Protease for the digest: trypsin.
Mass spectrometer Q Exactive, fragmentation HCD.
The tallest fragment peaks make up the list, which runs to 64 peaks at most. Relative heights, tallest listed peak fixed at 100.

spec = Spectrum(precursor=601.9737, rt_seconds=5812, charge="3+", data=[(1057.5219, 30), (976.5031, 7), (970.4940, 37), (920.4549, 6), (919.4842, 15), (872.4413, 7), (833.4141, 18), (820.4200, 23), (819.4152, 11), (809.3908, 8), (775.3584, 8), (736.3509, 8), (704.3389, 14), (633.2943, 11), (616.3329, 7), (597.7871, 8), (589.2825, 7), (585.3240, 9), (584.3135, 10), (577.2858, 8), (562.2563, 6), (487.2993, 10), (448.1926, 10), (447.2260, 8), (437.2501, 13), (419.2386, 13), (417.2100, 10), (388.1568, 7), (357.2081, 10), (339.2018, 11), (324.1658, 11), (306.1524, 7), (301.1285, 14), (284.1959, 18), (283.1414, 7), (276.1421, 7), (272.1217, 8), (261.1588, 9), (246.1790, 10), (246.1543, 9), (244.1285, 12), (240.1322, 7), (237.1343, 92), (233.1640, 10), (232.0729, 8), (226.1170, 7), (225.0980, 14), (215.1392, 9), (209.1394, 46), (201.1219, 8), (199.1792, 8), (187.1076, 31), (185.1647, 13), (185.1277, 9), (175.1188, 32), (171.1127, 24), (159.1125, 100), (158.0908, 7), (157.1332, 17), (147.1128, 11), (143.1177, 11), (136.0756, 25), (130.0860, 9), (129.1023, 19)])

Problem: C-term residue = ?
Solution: Arginine, written R.

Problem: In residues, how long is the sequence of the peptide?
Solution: Peptide length = 15 residues.

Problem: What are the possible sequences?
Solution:
- SVIFYHSPEQEQIAR, probability 99%

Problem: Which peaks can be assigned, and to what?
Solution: 175.1188 [y1 +R] | 246.1543 [y2 +A] | 487.2993 [y4 +QI] | 616.3329 [y5 +E] | 970.4940 [y8 +PEQ] | 1057.5219 [y9 +S] | 597.7871 [y10++ +H] | 809.3908 [y13++ +IFY] | 187.1076 [b2 +SV] | 158.0908 [y1-NH3] | 589.2825 [y10-NH3++] | 159.1125 [a2] | 388.1568 [YHS internal] | 448.1926 [FYH internal] | 136.0756 [immonium Y]

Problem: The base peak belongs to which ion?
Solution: The identity of the m/z 159.1125 peak is a2: the first 2 residues (SV), charge 1+, minus CO.